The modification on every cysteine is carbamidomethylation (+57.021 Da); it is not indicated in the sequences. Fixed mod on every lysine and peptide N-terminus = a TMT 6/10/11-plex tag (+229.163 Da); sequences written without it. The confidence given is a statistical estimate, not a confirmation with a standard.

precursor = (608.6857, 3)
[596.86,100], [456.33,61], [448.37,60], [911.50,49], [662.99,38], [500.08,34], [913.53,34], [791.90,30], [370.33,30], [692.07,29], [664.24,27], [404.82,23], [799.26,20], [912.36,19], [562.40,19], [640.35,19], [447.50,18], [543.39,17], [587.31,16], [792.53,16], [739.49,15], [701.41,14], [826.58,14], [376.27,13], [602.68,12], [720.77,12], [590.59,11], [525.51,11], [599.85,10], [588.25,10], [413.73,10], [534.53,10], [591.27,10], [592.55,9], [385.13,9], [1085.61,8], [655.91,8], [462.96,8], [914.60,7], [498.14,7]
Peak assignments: 587.31: y5; 701.41: y6 +N; 911.50: y8 +PL; 456.33: y8^2; 1085.61: y10 +SS; 543.39: y10^2; 739.49: b5; 826.58: b6 +S; 913.53: b7 +S; 562.40: b9^2 +PL; 662.99: b11^2 +NS; 448.37: b7-H2O^2; 500.08: y9^2 or y4; 640.35: b4 or y12-H2O^2; 602.68: precursor-H2O^3; 912.36: y8+i; 914.60: b7+i
Likeliest peptide: IPSIVSSPLNSPLDR - 99%
Modified residues: only the fixed ones | Elemental formula: C78[13C]4H139N20[15N]O25 | Precursor error: -0.2 ppm | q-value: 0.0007 | Precursor neutral mass: 1823.035 Da

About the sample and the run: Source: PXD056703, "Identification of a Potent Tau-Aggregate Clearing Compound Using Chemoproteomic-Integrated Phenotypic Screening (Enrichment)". The sample under study is from Homo sapiens. Conditions of this sample: strain: SH-SY5Y; material: cell lysate; extract: streptavidin enrichment of probe-labelled proteins. Proteins were subjected to digestion with trypsin. How were the spectra acquired? On Orbitrap Fusion Lumos, using CID. The fragment scans are low resolution (about ±0.5 m/z).